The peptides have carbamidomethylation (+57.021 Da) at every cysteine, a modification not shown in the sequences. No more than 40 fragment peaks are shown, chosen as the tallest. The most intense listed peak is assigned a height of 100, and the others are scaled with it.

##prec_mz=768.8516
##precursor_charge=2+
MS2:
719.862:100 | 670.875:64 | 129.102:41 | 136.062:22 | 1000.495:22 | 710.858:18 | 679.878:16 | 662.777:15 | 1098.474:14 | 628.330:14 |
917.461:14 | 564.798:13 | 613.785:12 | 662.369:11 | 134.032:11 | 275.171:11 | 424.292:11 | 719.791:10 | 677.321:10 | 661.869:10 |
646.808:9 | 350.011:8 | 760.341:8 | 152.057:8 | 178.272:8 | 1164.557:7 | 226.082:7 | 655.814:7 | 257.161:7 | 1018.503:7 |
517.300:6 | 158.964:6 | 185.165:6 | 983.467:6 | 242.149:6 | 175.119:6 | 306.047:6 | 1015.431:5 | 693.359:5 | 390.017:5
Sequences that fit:
  LVKT(ph)HS(ph)GHLEQK	very strong, 99%
PTMs: phosphorylation on T4 and phosphorylation on S6 | Chemical formula: C60H103N19O24P2 | Monoisotopic mass: 1535.6899 Da | Precursor mass error: -0.8 ppm | Explained intensity: 47% | Neutral mass: 1535.689 Da
Labelled peaks: 275.171 is y2, 517.300 is y4, 1015.431 is y8, 662.777 is y10²⁺, 129.102 is y1-H2O, 257.161 is y2-H2O, 693.359 is y6-H2O, 917.461 is y8-H3PO4, 1098.474 is y9-H3PO4, 613.785 is y10-H3PO4²⁺, 424.292 is b4-H3PO4, 1164.557 is b10-H3PO4, 646.808 is b11-H3PO4²⁺, 185.165 is a2, 719.862 is prec-H3PO4²⁺, 760.341 is prec-NH3²⁺

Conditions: The study covers Saccharomyces cerevisiae and Homo sapiens. Recorded for this sample: extract: phosphopeptides (Fe(III)-IMAC enrichment). The experiment used Orbitrap Fusion Lumos as its mass spectrometer.